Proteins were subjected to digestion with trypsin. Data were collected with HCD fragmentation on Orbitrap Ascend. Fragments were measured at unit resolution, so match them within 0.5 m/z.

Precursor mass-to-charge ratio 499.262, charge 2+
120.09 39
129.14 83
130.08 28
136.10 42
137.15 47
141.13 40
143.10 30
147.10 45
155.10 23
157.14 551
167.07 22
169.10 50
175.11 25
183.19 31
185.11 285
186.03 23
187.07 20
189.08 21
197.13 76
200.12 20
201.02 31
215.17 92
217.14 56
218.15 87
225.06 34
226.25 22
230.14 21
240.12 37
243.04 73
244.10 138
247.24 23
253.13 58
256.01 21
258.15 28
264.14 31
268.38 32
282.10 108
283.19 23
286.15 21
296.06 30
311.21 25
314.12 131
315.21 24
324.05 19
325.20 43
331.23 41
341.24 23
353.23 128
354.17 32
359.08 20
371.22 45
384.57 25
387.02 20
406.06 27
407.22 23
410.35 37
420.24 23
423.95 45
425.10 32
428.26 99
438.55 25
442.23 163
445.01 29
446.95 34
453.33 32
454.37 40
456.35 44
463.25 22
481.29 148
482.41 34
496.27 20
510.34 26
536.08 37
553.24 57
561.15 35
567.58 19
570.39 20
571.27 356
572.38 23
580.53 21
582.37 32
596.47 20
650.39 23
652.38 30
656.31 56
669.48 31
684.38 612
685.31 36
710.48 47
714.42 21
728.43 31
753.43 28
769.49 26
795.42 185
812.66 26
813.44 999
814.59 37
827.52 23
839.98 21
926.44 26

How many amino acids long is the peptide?
Its length is 8 residues.

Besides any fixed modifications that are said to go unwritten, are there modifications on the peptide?
Yep: a heavy SILAC label on R8.

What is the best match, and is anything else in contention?
ALELEQER[Label:13C(6)15N(4)]
Confidence: 0.99

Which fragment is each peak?
813.44 is y(6), 684.38 is y(5), 157.14 is a(2), 571.27 is y(4), 185.11 is y(1) or b(2), 795.42 is b(7)-18 or y(6)-18, 442.23 is y(3), 314.12 is y(2) or b(3), 553.24 is y(4)-18, 814.59 is y(6) isotope, 685.31 is y(5) isotope, 926.44 is y(7), 572.38 is y(4) isotope

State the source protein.
Moesin (MSN, P26038), residues 372 to 379.

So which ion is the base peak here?
That's y(6) at m/z 813.44, in other words the last 6 residues (ELEQER), charge 1+.

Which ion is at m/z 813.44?
m/z 813.44 is y(6): the last 6 residues (ELEQER), charge 1+.

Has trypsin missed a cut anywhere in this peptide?
No, none.